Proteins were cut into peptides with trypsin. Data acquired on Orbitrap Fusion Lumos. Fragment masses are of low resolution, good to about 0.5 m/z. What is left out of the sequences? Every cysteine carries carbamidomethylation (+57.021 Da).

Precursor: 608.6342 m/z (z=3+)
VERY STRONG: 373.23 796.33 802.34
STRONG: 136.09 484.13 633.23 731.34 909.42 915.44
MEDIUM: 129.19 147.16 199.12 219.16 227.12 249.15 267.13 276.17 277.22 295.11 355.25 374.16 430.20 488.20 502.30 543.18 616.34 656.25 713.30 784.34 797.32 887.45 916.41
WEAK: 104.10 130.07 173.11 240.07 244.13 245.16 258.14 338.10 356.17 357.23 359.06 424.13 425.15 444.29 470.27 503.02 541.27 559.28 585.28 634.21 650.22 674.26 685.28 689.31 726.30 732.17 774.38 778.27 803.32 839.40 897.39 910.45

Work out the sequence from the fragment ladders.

Neutral mass 1822.881 Da (precursor m/z 608.6342, 3+).

Start at 19.018 (water plus a proton) and follow the y series from the C-terminus:
y1 147.16: +128.14 = K/Q
y2 276.17: +129.01 = E
y4 502.30: +226.13 = possibly E + P, or L/I + L/I
y5 633.23: +130.93 = M
y6 796.33: +163.10 = Y
y7 909.42: +113.09 = L/I
Gap between the last y ion and the whole peptide (MH+): 914.47 = an unassigned stretch

With a proton (1.007) as the starting point, the b ladder from the N-terminus reads:
b(n) 488.20: +487.19 = an unassigned stretch
b(n) 559.28: +71.08 = A
b(n) 616.34: +57.06 = G
b(n) 731.34: +115.00 = D
b(n) 802.34: +71.00 = A
b(n) 915.44: +113.10 = L/I

Partial sequence: <gap 487.19>AGDALLYM<gap 226.13>E(K/Q). L is written for L/I.

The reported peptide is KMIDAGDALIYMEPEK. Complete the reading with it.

KMID accounts for the 487.19 gap (calc. 487.246).
EP accounts for the 226.13 gap (calc. 226.095).
Peptide mass: 1822.885 Da (calculated).

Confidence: near certain
Explained peaks: 147.16: y(1); 276.17: y(2); 502.30: y(4); 633.23: y(5); 796.33: y(6); 909.42: y(7); 488.20: b(4); 559.28: b(5); 616.34: b(6); 731.34: b(7); 802.34: b(8); 915.44: b(9); 129.19: y(1)-H2O; 258.14: y(2)-H2O; 470.27: b(4)-H2O; 541.27: b(5)-H2O; 713.30: b(7)-H2O; 784.34: b(8)-H2O; 897.39: b(9)-H2O; 355.25: b(3)-H2O or y(3)-H2O; 373.23: y(3) or b(3); 104.10: imm M; 136.09: imm Y; 634.21: y(5) iso1; 732.17: b(7) iso1; 797.32: y(6) iso1; 803.32: b(8) iso1; 910.45: y(7) iso1; 916.41: b(9) iso1